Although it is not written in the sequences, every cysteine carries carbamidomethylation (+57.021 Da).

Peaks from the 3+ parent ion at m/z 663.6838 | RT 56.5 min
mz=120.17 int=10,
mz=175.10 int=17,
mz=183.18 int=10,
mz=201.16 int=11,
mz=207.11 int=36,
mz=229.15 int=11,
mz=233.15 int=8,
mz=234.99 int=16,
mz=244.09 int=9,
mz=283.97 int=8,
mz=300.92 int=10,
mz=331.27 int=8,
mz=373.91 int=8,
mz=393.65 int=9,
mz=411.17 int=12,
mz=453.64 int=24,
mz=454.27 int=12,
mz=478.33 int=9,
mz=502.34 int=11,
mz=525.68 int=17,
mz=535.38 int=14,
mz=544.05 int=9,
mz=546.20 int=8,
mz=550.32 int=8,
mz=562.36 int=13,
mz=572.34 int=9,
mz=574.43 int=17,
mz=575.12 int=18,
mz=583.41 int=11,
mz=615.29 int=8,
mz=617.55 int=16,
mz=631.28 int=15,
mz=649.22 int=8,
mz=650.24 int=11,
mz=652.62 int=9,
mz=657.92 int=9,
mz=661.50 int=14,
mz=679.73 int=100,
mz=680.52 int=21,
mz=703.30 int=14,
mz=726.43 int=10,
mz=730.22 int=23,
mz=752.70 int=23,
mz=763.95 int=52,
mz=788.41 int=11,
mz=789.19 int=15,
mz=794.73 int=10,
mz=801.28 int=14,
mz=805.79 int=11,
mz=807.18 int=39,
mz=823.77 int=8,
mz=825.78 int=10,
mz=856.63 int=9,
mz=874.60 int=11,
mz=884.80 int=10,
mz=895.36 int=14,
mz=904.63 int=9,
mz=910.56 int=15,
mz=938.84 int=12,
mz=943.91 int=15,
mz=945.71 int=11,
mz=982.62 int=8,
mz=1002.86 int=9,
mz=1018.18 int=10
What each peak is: 175.10 -> y(1) +R, 546.20 -> y(10)^2+, 574.43 -> y(11)^2+ +G, 679.73 -> y(13)^2+ +PL, 730.22 -> y(14)^2+ +T, 794.73 -> y(15)^2+ +E, 895.36 -> y(17)^2+ +SN, 938.84 -> y(18)^2+ +S, 201.16 -> b(2) +LS, 183.18 -> b(2)-H2O, 615.29 -> b(6)-NH3, 807.18 -> b(16)-H2O^2+, 657.92 -> parent-H2O^3+
First choice: LSSNETPLGPSPHAIEALR - 0.99
Precursor error: -1.6 ppm
Share of listed intensity explained: 29%
Protein: Histidinol-phosphate aminotransferase (hisC, A0AAX3WN90)
Neutral mass: 1988.030 Da

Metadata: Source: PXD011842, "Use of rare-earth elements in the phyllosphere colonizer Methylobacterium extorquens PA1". The analysed material came from Methylorubrum extorquens PA1. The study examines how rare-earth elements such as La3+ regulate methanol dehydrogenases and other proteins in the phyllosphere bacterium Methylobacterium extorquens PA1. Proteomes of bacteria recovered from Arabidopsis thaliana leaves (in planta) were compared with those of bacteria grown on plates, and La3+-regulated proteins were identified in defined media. Digest: trypsin. MS instrument: Orbitrap Fusion | fragmentation: HCD. The fragment scans are low resolution (about ±0.5 m/z).